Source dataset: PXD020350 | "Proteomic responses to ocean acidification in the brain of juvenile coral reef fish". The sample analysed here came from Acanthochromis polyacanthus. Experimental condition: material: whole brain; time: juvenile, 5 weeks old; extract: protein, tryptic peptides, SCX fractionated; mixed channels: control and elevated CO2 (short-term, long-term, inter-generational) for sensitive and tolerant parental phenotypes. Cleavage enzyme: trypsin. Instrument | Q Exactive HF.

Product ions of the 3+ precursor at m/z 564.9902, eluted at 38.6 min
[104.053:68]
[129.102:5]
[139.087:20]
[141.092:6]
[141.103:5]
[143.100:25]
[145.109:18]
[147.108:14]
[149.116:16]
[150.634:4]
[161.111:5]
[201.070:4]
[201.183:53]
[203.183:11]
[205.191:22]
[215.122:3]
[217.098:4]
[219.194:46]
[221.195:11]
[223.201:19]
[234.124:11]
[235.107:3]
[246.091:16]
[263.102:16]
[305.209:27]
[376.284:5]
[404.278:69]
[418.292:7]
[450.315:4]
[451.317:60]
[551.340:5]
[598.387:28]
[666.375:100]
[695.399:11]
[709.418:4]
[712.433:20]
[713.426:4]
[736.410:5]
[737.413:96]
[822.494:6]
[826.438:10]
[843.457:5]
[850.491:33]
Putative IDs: {"(+304.21)-VFDAIMNFK(+304.21)": "99%"}
Modifications: an iTRAQ 8-plex tag on the N-terminus and an iTRAQ 8-plex tag on K9; Elemental formula: C65[13C]14H125N17[15N]2O19S; Calculated monoisotopic mass: 1691.9530 Da; Precursor mass error: -2.5 ppm; Explained intensity: 61%; Cleavages seen: 8 of 8
Assigned peaks:
| m/z | ion |
|---|---|
| 104.053 | imm(M) |
| 235.107 | internal FD-CO |
| 246.091 | internal MN |
| 263.102 | internal FD |
| 376.284 | a1+ |
| 404.278 | b1+ |
| 451.317 | y1+ |
| 551.340 | b2+ |
| 598.387 | y2+ |
| 666.375 | b3+ |
| 695.399 | y3-NH3+ |
| 709.418 | a4+ |
| 712.433 | y3+ |
| 737.413 | b4+ |
| 826.438 | y4-NH3+ |
| 843.457 | y4+ |
| 850.491 | b5+ |